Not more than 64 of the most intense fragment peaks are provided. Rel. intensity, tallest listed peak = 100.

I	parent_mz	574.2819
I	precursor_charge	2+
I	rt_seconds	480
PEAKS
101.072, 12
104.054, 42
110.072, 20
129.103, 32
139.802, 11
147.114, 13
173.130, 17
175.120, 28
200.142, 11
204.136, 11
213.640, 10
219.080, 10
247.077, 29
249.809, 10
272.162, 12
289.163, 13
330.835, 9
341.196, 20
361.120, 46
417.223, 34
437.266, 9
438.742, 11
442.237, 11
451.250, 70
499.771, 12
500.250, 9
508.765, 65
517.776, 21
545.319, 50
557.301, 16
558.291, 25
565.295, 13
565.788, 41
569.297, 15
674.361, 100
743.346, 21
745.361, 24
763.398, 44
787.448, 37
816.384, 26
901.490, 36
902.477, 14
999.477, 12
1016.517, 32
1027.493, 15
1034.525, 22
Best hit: MDNLEKQNR
Est. probability: 0.99
Mods: none | Chemical formula: C45H78N16O17S | Monoisotopic mass: 1146.5452 Da | Precursor mass error: +3.6 ppm | Matched intensity: 54% | Bond coverage: 8 of 8 | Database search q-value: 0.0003 | Observed mass: 1146.549 Da | Order not fixed by the main ion series: none
Assigned peaks:
175.120,y1+
289.163,y2+
417.223,y3+
545.319,y4+
674.361,y5+
787.448,y6+
901.490,y7+
451.250,y7++
1016.517,y8+
508.765,y8++
247.077,b2+
361.120,b3+
500.250,y8-NH3++
219.080,a2+
101.072,Q immonium
104.054,M immonium

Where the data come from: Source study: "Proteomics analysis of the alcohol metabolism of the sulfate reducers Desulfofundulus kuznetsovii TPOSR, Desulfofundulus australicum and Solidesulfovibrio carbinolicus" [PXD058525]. Recorded for this sample: material: cells; genotype: wild type; treatment: electron donor: ethanol; dose: 20 mM; medium: sulfate basal medium with cobalt and vitamin B12; time: mid-exponential phase. Proteins were digested with trypsin. Fragmentation: HCD; instrument: Orbitrap Exploris 480.